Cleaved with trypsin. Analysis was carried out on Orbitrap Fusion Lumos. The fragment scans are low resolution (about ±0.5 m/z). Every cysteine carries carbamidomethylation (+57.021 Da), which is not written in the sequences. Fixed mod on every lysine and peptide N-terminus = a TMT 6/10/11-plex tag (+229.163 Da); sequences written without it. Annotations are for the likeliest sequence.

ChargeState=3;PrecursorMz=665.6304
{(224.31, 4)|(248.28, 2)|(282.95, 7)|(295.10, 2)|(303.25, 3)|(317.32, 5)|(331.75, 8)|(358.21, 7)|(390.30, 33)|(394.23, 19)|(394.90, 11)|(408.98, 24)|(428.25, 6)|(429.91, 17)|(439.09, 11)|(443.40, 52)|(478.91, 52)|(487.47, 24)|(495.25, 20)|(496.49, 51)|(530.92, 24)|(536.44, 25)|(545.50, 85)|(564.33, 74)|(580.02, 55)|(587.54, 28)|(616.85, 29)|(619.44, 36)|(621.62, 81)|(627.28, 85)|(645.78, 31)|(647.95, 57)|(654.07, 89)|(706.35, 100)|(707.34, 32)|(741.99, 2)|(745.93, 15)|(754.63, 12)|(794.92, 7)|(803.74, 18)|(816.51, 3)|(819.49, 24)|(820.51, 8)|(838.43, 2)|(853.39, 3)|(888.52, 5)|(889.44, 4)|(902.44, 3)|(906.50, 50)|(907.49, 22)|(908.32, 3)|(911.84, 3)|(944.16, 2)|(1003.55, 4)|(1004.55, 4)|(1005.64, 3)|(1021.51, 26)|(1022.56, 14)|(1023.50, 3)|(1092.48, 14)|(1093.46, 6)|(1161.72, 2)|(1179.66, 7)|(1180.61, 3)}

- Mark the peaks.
  b2 2+ at 248.28, b3-H3PO4 2+ at 282.95, y2 at 303.25, b1 at 358.21, y3 at 390.30, b5 2+ at 408.98, b7-H3PO4 2+ at 439.09, b2 at 495.25, b8-H3PO4 2+ at 496.49, b8-H2O 2+ at 536.44, b8 2+ at 545.50, b3-H3PO4 at 564.33, b9-H2O 2+ at 580.02, y5 at 619.44, b10 2+ at 645.78, y6 at 706.35, y6 isotope at 707.34, y14-H2O 2+ at 741.99, b12 2+ at 745.93, b13-H3PO4 2+ at 754.63, b13 2+ at 803.74, b5 at 816.51, y7 at 819.49, y7 isotope at 820.51, y8-H2O at 888.52, y8 at 906.50, y8 isotope at 907.49, y9-H2O at 1003.55, y9-NH3 at 1004.55, y9-NH3 isotope at 1005.64, y9 at 1021.51, y9 isotope at 1022.56, y10 at 1092.48, y10 isotope at 1093.46, y11 at 1179.66, y11 isotope at 1180.61

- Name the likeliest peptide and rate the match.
  QHS(ph)PGSADSLSNDSQR (prob. 98%)

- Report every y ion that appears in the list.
  y2, y3, y5, y6, y7, y8, y9, y10 and y11.